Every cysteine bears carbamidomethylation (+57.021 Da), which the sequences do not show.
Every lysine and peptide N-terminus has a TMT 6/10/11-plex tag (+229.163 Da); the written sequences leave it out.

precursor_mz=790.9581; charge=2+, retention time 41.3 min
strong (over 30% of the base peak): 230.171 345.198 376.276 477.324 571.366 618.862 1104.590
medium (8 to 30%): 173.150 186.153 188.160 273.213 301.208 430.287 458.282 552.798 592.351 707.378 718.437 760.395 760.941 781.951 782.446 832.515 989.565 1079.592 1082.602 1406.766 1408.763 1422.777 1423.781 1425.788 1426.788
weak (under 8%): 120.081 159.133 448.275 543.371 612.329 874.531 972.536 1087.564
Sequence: DLLFRDDTK 99%
Formula: C65[13C]8H119N15[15N]2O21
Theoretical neutral mass: 1579.8976 Da
Precursor mass error: +2.6 ppm
Bond coverage: 8 of 8
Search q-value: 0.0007
Measured neutral mass: 1579.902 Da
Fragment ions: 120.08 = imm(F) | 230.17 = intact tag | 345.20 = b(1) | 376.28 = y(1) | 430.29 = a(2) | 458.28 = b(2) | 477.32 = y(2) | 543.37 = a(3) | 552.80 = b(7)²⁺ | 571.37 = b(3) | 592.35 = y(3) | 618.86 = y(8)²⁺ | 707.38 = y(4) | 718.44 = b(4) | 781.95 = precursor-H2O²⁺ | 782.45 = precursor-NH3²⁺ | 874.53 = b(5) | 972.54 = b(6)-NH3 | 989.57 = b(6) | 1087.56 = b(7)-NH3 | 1104.59 = b(7)

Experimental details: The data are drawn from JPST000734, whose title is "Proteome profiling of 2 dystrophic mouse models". Source species: Mus musculus. Conditions of this sample: strain: C57BL/6 background; material: tibialis anterior muscle; health: mixed: healthy and Duchenne muscular dystrophy models; time: 16 weeks of age; multiplexed genotypes: wild type, mdx, mdx52 (3 mice each); fraction: IEF fraction 35. Enzymatic digestion was performed using trypsin. Instrument used: Q Exactive. Fragmentation used: HCD.